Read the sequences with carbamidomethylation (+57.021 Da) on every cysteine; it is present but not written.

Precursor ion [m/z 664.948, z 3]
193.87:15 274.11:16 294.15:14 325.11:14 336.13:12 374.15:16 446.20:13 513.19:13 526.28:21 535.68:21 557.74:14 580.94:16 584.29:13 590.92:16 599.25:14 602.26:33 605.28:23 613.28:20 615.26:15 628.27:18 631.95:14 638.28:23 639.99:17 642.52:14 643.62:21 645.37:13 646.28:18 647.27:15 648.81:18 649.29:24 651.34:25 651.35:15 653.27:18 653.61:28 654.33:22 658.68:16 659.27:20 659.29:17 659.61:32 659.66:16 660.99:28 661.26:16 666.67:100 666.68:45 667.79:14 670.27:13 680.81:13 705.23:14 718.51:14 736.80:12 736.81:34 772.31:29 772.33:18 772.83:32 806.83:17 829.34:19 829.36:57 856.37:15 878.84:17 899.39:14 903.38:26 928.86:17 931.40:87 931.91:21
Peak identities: 294.15 [y2+ +M[+15.9949]K]; 856.37 [y8+]; 736.81 [y13++]; 772.33 [y14++ +A]; 829.36 [y15++ +N]; 602.26 [y16+++ +F]; 931.40 [y17++ +G]; 806.83 [b15++]; 903.38 [b8-H2O+]; 643.62 [precursor-CH4SO+++]; 659.27 [precursor-NH3+++]; 772.83 [y14++ 13C]
Rank 1: MGFNADERSESATSESM[+15.9949]K - 90%
Matched intensity: 27%
Backbone bonds with an ion: 8 of 17
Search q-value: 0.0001
Protein's organism: Candidatus Lokiarchaeum

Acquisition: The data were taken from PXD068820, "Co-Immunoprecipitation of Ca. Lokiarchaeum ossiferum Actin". Sample from Candidatus Lokiarchaeum ossiferum. Sample conditions: material: formaldehyde-crosslinked cell lysate; treatment: anti-Lokiactin antibody pull-down; extract: immunoprecipitation, on-bead digest. Cleavage enzyme: trypsin. The experiment used timsTOF HT as its mass spectrometer.